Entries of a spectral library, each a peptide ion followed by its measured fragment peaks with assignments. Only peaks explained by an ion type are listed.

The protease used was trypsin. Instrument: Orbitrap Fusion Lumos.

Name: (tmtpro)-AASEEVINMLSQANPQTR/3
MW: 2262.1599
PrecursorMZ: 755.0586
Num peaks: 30
218.096 28 int NM-CO
226.117 33 int PQ
228.134 96 int IN
246.090 32 int NM
276.164 31 y2
305.214 59 intact tag
359.174 48 int INM
376.251 264 b1
447.288 108 b2
484.248 112 y4-NH3
501.276 395 y4
534.319 79 b3
615.318 235 y5
663.361 266 b4
686.356 245 y6
764.410 48 a5
792.403 999 b5
814.414 131 y7
863.478 46 a6
873.464 46 b6-H2O
884.426 39 y8-NH3
891.471 702 b6
901.445 567 y8
1004.551 155 b7
1014.533 255 y9
1118.597 119 b8
1145.574 113 y10
1249.637 25 b9
1250.634 26 b9+i
1259.616 115 y11
Conf.: 99%

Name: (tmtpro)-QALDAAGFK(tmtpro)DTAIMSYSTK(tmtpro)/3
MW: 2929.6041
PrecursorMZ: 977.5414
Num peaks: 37
305.214 293 intact tag
405.278 137 a1
433.273 713 b1
451.319 602 y1
504.309 417 b2
552.366 469 y2
617.392 385 b3
639.398 640 y3
732.419 999 b4
755.944 200 b9²⁺
802.461 388 y4
803.458 458 b5
813.459 538 b10²⁺
863.983 356 b11²⁺
874.493 374 b6
889.493 652 y5
899.501 743 b12²⁺
931.515 156 b7
956.042 633 b13²⁺
971.871 359 parent-NH3³⁺
1020.533 830 y6
1029.061 120 y13²⁺
1029.565 222 y13²⁺+i
1056.575 138 b15-NH3²⁺
1065.084 256 b15²⁺
1078.582 84 b8
1100.097 389 y15²⁺
1133.620 300 y7
1138.099 96 b16-NH3²⁺
1157.616 98 y16²⁺
1204.652 195 y8
1214.157 87 y17²⁺
1232.145 125 b18-NH3²⁺
1249.671 98 y18²⁺
1250.178 182 y18²⁺+i
1305.705 335 y9
1420.720 140 y10
Conf.: 99%

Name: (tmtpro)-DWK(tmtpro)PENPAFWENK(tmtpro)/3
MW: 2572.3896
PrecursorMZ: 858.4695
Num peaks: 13
305.214 242 intact tag
420.242 109 b1
451.319 999 y1
519.815 83 b3²⁺
565.359 69 y2
676.394 41 y3-H2O
689.882 163 b6²⁺
694.404 126 y3
773.930 102 b8²⁺
1027.554 72 y5
1038.621 67 b3
1195.653 51 y7
1378.745 46 b6
Conf.: 99%